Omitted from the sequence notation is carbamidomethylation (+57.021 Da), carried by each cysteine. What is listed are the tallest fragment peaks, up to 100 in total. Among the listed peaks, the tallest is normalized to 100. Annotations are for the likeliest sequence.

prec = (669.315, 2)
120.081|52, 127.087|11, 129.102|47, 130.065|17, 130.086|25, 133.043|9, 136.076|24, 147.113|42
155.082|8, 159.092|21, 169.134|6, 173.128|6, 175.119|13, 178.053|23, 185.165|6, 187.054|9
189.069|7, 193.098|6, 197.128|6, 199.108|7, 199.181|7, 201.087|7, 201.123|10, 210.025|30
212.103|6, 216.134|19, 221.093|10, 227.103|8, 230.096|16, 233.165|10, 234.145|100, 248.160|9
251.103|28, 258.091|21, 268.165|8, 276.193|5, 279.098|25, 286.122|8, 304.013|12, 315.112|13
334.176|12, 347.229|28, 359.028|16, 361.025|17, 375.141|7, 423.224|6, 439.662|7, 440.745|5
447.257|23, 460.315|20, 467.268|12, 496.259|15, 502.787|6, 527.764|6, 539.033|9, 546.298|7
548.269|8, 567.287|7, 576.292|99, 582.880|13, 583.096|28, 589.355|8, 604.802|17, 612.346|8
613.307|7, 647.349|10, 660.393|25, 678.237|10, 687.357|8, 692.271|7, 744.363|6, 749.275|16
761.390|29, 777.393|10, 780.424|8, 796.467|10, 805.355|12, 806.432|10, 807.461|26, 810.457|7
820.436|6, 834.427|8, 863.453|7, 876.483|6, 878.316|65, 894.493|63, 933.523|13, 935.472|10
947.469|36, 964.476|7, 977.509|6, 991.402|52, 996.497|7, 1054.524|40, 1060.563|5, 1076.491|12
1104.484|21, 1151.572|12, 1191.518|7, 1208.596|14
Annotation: -
Peptide call: unassigned
Neutral mass: 1336.615 Da

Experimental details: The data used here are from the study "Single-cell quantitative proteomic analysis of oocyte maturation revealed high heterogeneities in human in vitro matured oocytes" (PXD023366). Source organism: Homo sapiens. Single oocytes lysed in RapiGest, reduced with DTT, alkylated with iodoacetamide, digested with trypsin, desalted on StageTips; label-free LC-MS/MS on a Q Exactive HF. Sample conditions: material: oocyte (single cell); time: metaphase II; treatment: in vitro maturation. Proteins were subjected to digestion with trypsin. MS2 spectra: HCD, acquired on Q Exactive HF.